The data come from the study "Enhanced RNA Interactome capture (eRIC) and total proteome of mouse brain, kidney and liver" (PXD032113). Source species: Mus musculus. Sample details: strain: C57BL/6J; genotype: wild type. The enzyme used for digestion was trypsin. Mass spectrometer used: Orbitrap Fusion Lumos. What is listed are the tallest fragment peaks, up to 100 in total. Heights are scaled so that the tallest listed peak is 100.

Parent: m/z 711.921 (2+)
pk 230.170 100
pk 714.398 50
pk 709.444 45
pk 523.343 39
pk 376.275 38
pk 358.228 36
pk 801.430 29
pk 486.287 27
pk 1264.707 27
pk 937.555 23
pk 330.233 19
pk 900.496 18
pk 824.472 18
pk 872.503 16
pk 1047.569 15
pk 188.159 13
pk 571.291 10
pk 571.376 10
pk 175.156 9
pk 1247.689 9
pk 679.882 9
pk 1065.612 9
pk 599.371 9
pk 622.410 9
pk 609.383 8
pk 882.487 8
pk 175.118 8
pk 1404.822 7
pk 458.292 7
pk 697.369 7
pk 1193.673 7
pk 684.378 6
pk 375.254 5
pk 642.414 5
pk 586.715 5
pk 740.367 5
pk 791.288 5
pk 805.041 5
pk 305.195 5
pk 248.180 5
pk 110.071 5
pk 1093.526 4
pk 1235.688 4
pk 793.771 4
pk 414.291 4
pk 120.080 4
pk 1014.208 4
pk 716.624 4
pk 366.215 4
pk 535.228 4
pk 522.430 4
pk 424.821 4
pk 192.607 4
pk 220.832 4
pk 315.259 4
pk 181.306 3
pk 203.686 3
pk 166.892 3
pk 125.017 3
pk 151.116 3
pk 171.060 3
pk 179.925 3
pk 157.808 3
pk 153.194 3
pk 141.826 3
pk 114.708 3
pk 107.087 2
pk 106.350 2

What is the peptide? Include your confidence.
[TMT6plex]-QQLDSVFK[TMT6plex]
Conf.: 99%

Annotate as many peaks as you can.
cleaved tag at 230.170, b4 at 714.398, y4 at 709.444, y2 at 523.343, y1 at 376.275, b1 at 358.228, b5 at 801.430, b2 at 486.287, y6 at 937.555, a1 at 330.233, b6 at 900.496, y5 at 824.472, a6 at 872.503, b7 at 1047.569, a3 at 571.376, y7 at 1065.612, b3 at 599.371, y3 at 622.410, b6-H2O at 882.487, a2 at 458.292, b4-NH3 at 697.369, F immonium at 120.080

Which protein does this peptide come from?
3'-5' exoribonuclease HELZ2 (Helz2, E9QAM5), residues 1794 to 1801 (shared; other genes: 1).